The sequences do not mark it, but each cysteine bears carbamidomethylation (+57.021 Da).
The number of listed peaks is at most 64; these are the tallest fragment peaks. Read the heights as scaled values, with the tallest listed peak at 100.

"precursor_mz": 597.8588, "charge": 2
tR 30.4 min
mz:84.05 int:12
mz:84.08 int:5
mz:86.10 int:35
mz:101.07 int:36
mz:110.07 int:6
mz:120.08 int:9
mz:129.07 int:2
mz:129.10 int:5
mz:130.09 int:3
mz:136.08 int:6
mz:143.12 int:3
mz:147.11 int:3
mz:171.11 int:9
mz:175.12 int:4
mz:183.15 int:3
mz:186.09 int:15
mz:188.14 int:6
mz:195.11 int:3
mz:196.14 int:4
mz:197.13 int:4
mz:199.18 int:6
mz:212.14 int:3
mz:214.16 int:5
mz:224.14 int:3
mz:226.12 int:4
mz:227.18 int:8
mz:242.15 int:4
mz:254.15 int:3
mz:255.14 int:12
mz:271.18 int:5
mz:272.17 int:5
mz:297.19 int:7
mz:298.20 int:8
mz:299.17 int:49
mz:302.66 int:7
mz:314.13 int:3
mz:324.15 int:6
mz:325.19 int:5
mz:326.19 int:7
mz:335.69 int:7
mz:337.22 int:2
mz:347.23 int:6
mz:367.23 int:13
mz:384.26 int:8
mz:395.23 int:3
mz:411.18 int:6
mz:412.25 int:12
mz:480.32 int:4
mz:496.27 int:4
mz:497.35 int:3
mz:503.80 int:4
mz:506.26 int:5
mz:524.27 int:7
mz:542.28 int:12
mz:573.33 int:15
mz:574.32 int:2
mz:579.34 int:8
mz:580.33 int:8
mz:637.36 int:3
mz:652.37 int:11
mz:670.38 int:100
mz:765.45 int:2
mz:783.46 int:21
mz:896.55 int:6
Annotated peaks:
imm. E-H2O: 84.05
imm. K-NH3: 84.08
imm. L/I: 86.10
imm. Q: 101.07
y1-H2O: 129.10
y1-NH3: 130.09
a2: 143.12
y1: 147.11
b2: 171.11
internal GQ: 186.09
internal PP: 195.11
internal IL-CO: 199.18
internal QI-CO: 214.16
internal IL: 227.18
internal QI: 242.15
a3: 271.18
b3: 299.17
internal PES: 314.13
internal PPE: 324.15
y6++: 335.69
y3: 347.23
a4: 384.26
b4-NH3: 395.23
internal PPES: 411.18
b4: 412.25
y9-H2O++: 503.80
internal PPESL: 524.27
y5: 573.33
y6-H2O: 652.37
y6: 670.38
y7-H2O: 765.45
y7: 783.46
y8: 896.55
ID: LGQILPPESLK (confidence 0.99)
Theoretical neutral mass: 1193.7020 Da
Error: +0.9 ppm
Matched intensity: 71%
Cleavages seen: 7 of 10
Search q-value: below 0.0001
Organism: Echinococcus multilocularis
Stretches of unproven order: L1-G2, P7-E8, S9-L10

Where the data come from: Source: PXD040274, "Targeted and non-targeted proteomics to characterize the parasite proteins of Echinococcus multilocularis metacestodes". The sample is from Echinococcus multilocularis. Experimental condition: material: metacestode vesicle tissue; method: nanoLC C18, Q Exactive, data-dependent label-free. Proteins were cut into peptides with trypsin. The method of fragmentation was HCD.